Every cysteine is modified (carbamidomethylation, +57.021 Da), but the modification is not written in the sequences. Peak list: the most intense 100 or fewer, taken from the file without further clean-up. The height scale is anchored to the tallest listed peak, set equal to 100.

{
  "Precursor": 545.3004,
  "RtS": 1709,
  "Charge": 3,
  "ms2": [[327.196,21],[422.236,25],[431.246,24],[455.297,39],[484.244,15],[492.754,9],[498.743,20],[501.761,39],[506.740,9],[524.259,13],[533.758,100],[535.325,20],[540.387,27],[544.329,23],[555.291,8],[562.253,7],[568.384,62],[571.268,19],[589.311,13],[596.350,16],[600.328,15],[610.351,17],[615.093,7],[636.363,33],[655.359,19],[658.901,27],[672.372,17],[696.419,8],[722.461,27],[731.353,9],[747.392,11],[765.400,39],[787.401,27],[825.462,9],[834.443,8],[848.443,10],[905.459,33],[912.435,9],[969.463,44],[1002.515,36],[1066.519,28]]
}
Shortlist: {"KIAAALPGM[Oxidation]ETLSSTK": "90%"}
PTMs: oxidation on M9; Formula: C70H124N18O24S; Theoretical neutral mass: 1632.8757 Da; Explained intensity: 57%; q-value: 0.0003; Observed mass: 1632.879 Da; Order not fixed by the main ion series: K1-A5, T11-K16
Annotation: b5 (455.297), y10-CH4SO^2 (501.761), y10^2 (533.758), a6 (540.387), b6 (568.384), y6 (636.363), b8 (722.461), y7-H2O (747.392), y7 (765.400), y8-CH4SO (848.443), y9-CH4SO (905.459), y8 (912.435), y9 (969.463), y10-CH4SO (1002.515), y10 (1066.519)

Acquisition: This one is from Arabidopsis thaliana. Proteins were subjected to digestion with trypsin. MS used: Q Exactive.